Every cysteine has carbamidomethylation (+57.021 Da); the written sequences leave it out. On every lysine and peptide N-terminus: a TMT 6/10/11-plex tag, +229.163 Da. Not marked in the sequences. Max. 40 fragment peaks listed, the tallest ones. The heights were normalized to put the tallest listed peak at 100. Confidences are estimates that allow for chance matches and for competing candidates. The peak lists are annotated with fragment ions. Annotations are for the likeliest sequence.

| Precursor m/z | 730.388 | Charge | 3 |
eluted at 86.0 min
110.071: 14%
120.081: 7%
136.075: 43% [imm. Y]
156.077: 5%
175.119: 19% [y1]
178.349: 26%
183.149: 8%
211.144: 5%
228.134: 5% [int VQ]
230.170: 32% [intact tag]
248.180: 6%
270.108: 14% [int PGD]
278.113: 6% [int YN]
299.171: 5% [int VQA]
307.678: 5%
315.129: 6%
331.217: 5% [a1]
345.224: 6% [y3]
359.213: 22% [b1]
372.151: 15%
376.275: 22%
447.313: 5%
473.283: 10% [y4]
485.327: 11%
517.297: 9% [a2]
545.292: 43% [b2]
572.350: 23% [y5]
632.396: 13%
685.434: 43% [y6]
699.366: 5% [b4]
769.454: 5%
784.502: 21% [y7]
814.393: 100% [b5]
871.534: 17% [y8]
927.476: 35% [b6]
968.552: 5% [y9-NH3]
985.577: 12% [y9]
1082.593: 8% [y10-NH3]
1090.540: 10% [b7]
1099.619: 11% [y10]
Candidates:
* EWPGDLYNNSVIVQAVR (firm, 99%)
Modified residues: only the fixed ones
Molecular formula: C96[13C]4H154N25[15N]O29
Share of listed intensity explained: 77%
Cleavages seen: 14 of 16
Precursor neutral mass: 2188.142 Da
Stretches of unproven order: P3-G4, A15-V16

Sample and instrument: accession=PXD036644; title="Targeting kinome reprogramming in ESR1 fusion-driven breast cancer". Species listed for the study: Homo sapiens and Mus musculus. The sample: material: patient-derived xenograft tumor; clinical group: ER-positive breast cancer; fraction: 05. Proteolytic enzyme: trypsin. Instrument: LTQ Orbitrap (fragmentation by HCD).